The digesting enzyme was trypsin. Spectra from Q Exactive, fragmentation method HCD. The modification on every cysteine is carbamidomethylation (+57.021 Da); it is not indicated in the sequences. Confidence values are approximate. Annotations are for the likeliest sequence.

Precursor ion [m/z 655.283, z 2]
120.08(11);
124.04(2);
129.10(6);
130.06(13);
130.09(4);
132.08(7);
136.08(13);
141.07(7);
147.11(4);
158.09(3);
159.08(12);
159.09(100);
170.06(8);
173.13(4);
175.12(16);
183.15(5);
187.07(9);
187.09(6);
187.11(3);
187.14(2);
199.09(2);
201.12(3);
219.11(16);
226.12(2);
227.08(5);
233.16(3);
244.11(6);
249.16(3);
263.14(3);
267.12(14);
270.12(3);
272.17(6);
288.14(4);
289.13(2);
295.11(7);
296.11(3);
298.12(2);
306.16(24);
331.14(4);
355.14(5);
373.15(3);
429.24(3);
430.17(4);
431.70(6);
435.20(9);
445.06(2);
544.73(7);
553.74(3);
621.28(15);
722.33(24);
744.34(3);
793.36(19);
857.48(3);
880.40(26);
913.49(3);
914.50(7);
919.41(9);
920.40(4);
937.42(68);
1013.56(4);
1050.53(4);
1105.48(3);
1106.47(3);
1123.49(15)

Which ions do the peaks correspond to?
158.09 y1-NH3 | 159.08 a2 | 159.09 W immonium | 175.12 y1 | 187.07 b2 | 244.11 internal WG | 270.12 internal TW-H2O | 288.14 internal TW | 289.13 y2-NH3 | 306.16 y2 | 331.14 internal WGS | 355.14 b3-H2O | 373.15 b3 | 430.17 b4 | 431.70 y7-H2O^2 | 435.20 y3 | 553.74 y9-NH3^2 | 621.28 y4 | 722.33 y5 | 793.36 y6 | 880.40 y7 | 919.41 y8-H2O | 920.40 y8-NH3 | 937.42 y8 | 1105.48 y9-H2O | 1106.47 y9-NH3 | 1123.49 y9

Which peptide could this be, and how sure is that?
GEWGSATWEMR
Posterior probability: 99%

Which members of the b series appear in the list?
b2, b3 and b4.

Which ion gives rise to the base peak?
At m/z 159.09 the ion is W immonium, which denotes the immonium ion of tryptophan.

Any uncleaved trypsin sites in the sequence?
Missed sites: 0.